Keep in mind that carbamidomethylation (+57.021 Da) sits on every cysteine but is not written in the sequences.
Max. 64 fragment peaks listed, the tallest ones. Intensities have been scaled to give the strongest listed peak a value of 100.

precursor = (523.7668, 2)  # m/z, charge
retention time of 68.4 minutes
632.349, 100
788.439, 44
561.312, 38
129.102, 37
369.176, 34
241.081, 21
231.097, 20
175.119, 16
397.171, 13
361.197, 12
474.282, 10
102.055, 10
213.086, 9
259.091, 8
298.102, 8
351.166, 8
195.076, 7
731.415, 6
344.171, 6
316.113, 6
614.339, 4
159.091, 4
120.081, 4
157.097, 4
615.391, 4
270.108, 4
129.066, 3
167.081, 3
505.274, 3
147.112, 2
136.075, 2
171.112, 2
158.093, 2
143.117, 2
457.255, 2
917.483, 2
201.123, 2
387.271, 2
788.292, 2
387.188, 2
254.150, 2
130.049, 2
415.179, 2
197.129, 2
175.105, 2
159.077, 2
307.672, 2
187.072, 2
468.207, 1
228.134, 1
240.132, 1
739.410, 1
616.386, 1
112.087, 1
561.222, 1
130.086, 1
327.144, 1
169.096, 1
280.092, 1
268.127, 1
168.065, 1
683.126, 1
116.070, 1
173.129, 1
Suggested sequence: EEGVASLWR 99%
Mods: none; Calculated monoisotopic mass: 1045.5193 Da; Intensity explained: 78%; Cleavages seen: 8 of 8; Order not fixed by the main ion series: none
Fragment ions:
632.349  y5
788.439  y7
561.312  y4
129.102  internal GV-CO
241.081  b2-H2O
231.097  a2
175.119  y1
397.171  b4-H2O
361.197  y2
474.282  y3
102.055  a1
259.091  b2
298.102  b3-H2O
731.415  y6
344.171  y2-NH3
316.113  b3
614.339  y5-H2O
159.091  immonium W
157.097  internal GV
171.112  internal VA
158.093  y1-NH3
143.117  internal VA-CO
457.255  y3-NH3
917.483  y8
201.123  internal SL
387.188  a4
415.179  b4
159.077  internal AS
307.672  y5-H2O++
187.072  internal EG
468.207  b5-H2O
228.134  internal GVA
112.087  immonium R-NH3
173.129  internal SL-CO

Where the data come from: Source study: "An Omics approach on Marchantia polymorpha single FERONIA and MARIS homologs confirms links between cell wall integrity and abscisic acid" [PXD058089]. Taxon: Marchantia polymorpha. The sample: run type: fraction series; material: thallus with rhizoids; pooled conditions: Tak-1, Tak-2, Mpfer-1, Mpmri-1; extract: strong cation exchange fractionation; fraction: SCX fraction 6. Digestion protease: trypsin. Which instrument and fragmentation? Q Exactive Plus and HCD.